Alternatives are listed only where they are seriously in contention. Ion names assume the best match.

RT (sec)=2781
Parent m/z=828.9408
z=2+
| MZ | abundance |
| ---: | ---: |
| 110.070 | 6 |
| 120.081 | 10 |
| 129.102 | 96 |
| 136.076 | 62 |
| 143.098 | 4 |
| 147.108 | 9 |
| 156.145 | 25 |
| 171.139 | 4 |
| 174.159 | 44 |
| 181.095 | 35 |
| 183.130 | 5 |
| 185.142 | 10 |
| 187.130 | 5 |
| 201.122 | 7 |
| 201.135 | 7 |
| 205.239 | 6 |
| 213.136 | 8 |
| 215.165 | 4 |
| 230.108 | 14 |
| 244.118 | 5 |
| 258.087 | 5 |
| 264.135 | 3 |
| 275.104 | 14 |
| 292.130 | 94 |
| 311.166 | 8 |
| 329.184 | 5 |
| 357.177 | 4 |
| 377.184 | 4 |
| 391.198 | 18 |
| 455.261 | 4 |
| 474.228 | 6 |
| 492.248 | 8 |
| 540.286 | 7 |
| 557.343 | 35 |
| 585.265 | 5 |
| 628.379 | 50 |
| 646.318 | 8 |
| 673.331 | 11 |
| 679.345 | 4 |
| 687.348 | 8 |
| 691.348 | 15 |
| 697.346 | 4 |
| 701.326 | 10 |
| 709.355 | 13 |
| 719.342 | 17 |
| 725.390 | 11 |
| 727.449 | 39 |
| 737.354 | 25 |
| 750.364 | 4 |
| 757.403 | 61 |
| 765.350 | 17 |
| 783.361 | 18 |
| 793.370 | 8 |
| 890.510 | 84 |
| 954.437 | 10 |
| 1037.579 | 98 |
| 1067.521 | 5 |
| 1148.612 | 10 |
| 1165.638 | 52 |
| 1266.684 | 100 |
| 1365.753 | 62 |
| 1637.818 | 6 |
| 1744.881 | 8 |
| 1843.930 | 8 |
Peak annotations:
120.08 → F immonium
136.08 → Y immonium
201.12 → int VT
264.14 → a2
275.10 → b2-NH3
292.13 → b2
329.18 → int QVT
377.18 → int TQF
391.20 → b3
492.25 → b4
557.34 → y5
628.38 → y6
727.45 → y7
890.51 → y8
1037.58 → y9
1148.61 → y10-NH3
1165.64 → y10
1266.68 → y11
1365.75 → y12
Candidates:
- YQVTQFYVAPTALR (0.99)
Formula: C78H117N19O21 | Explained intensity: 56% | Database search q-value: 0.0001

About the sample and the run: The digestion used trypsin.